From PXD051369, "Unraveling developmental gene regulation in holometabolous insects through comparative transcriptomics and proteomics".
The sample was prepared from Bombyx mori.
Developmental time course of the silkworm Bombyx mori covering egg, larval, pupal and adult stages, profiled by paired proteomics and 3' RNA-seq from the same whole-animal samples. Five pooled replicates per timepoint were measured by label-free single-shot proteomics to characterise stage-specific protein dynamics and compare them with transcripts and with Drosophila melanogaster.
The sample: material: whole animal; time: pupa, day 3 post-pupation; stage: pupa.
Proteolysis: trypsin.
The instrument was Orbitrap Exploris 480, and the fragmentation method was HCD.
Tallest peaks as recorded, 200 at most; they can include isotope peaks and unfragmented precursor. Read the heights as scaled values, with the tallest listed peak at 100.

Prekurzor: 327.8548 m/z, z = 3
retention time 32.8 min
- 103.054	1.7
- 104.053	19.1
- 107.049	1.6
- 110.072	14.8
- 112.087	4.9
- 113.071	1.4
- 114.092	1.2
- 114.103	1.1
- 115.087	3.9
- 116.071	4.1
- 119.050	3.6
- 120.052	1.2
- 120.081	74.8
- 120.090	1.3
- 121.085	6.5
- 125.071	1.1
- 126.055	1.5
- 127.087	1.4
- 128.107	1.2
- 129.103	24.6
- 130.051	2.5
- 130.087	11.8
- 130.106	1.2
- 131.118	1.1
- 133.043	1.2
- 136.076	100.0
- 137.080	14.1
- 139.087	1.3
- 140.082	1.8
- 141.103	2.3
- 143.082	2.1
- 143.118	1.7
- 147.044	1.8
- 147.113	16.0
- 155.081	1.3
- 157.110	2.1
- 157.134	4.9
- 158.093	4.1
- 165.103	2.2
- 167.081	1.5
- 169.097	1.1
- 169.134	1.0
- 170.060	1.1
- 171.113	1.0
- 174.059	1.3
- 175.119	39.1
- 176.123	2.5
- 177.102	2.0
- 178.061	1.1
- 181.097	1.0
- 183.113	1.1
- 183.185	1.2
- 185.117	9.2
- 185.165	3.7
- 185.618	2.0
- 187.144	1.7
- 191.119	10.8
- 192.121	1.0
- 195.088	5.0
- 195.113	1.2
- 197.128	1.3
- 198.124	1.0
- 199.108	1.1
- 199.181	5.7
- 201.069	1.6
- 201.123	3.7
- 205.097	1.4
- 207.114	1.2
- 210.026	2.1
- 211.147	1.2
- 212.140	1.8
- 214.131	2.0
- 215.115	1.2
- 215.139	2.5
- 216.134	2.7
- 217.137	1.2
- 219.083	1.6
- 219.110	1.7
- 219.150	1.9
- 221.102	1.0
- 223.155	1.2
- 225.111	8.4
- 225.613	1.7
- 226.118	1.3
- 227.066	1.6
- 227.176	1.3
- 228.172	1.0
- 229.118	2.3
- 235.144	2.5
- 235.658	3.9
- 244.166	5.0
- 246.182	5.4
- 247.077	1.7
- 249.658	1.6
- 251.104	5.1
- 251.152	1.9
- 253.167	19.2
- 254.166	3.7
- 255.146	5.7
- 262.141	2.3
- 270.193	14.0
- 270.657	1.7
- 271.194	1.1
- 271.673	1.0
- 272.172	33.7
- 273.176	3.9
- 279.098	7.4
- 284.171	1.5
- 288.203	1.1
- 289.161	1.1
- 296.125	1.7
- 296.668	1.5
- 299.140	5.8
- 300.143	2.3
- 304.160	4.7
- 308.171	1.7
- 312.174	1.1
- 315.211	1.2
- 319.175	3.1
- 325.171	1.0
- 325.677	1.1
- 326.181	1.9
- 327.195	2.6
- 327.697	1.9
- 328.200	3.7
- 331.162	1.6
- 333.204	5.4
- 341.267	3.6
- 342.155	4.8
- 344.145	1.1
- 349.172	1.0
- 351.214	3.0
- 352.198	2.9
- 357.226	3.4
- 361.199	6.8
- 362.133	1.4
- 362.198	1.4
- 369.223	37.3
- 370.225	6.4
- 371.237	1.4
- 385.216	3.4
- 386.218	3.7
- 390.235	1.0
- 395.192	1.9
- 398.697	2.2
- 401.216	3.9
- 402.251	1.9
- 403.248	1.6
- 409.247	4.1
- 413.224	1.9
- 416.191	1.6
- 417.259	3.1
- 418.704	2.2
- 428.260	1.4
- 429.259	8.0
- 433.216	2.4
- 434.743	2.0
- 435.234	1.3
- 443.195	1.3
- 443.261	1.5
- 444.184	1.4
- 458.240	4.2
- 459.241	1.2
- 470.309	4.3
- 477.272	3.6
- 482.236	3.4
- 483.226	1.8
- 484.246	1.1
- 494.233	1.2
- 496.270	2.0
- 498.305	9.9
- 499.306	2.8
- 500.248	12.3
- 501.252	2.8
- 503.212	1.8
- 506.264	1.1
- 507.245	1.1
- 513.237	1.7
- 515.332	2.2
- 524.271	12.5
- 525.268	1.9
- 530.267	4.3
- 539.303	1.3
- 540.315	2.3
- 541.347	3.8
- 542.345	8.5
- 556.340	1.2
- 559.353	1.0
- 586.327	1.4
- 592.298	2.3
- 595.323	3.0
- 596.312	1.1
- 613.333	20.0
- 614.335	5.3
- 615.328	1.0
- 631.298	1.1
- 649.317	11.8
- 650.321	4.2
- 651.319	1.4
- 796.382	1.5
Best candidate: IRVEDPPR (confident, 99%)
Theoretical neutral mass: 980.5403 Da | Error: +2.3 ppm | Intensity explained: 28% | Measured neutral mass: 980.543 Da | Residues whose order the peaks leave open: I1-R2, V3-E4
Peak assignments: 175.119 y1, 369.223 y3, 272.172 y2, 613.333 b5, 253.167 b2-NH3, 270.193 b2, 500.248 internal-RVED, 498.305 b4, 185.117 y3^2, 370.225 y3 13C, 255.146 y2-NH3, 614.335 b5 13C, 112.087 imm. R-NH3, 470.309 a4, 158.093 y1-NH3, 273.176 y2 13C, 341.267 a3, 351.214 y3-H2O, 595.323 b5-H2O, 352.198 y3-NH3, 501.252 internal-RVED 13C, 499.306 b4 13C, 176.123 y1 13C, 157.110 y1-H2O, 185.618 y3^2 13C, 249.658 b4^2, 127.087 b2-NH3^2, 344.145 internal-VED, 596.312 b5-NH3, 271.194 b2 13C
Apparently also in the isolation window: IAFGDSKDK/3 at m/z 327.51, with 147.113 y1, 262.141 y2, 390.235 y3, 592.298 y5, 649.317 y6, 796.382 y7